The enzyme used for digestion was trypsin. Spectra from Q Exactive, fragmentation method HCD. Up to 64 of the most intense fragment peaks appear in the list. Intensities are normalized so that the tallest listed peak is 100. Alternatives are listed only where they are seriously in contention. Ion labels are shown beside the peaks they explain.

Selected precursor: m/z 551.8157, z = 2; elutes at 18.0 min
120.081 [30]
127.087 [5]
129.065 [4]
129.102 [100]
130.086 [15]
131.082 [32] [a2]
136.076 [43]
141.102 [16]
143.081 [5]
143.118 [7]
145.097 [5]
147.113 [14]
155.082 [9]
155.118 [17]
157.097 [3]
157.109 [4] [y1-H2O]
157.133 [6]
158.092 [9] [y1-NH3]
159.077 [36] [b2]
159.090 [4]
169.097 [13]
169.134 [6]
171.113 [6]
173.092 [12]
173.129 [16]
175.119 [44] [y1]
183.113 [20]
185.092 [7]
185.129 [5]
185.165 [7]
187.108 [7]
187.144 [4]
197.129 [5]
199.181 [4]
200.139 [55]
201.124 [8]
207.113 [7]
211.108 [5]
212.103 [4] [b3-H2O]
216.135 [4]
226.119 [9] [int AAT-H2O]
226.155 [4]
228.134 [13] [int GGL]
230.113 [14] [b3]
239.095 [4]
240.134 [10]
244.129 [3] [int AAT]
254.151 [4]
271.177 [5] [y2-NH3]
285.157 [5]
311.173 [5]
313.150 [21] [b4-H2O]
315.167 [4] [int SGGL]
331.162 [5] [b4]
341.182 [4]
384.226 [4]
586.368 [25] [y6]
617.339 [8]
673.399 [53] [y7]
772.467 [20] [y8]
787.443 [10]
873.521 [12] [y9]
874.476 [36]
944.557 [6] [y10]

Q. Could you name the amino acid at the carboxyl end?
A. Residue: arginine (R).

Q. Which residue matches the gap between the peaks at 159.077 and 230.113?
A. The peaks are 71.036 apart, matching alanine (A) with residue mass 71.037.

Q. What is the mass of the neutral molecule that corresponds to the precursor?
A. Result 1101.617 Da; calc: (m/z − 1.00728) × 2.

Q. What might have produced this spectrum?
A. SAATVSGGLALR
Probability correct: 99%